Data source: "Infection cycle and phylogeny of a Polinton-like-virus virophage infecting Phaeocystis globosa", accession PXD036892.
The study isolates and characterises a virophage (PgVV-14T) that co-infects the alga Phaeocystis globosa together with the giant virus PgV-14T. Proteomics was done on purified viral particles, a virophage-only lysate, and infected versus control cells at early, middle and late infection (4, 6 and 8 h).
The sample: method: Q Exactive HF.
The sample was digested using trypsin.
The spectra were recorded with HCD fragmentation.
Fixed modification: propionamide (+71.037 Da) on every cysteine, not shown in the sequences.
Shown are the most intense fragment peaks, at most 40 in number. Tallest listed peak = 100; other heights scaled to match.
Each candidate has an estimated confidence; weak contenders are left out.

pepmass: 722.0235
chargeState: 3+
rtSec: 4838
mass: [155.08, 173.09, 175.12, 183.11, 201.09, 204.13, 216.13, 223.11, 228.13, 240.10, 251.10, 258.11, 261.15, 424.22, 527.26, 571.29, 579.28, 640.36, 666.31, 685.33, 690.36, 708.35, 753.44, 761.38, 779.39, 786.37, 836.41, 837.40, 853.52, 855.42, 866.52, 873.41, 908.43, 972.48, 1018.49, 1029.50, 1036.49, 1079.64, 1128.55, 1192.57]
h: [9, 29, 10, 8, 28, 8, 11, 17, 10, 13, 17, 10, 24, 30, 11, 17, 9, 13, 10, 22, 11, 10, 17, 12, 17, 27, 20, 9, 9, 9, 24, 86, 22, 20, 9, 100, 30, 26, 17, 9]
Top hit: AESKYSIEQVGVSTNFYGGK (0.99)
Chemical formula: C96H146N24O33 | Explained intensity: 76% | Precursor neutral mass: 2163.049 Da | Order not fixed by the main ion series: A1-E2, S3-Y5, G19-K20
Fragment ions:
y10 1029.50
y8 873.41
y4 424.22
b9 1036.49
a2 173.09
b2 201.09
y7 786.37
y3 261.15
b8 908.43
y6 685.33
y9 972.48
int. YS-CO 223.11
b7 779.39
int. YS 251.10
y11 1128.55
y5 571.29
int. EQ-H2O 240.10
b7-H2O 761.38
int. SK 216.13
b6 666.31
int. QV 228.13
int. EQ 258.11
b5 579.28
b11 1192.57
b9-H2O 1018.49
y2 204.13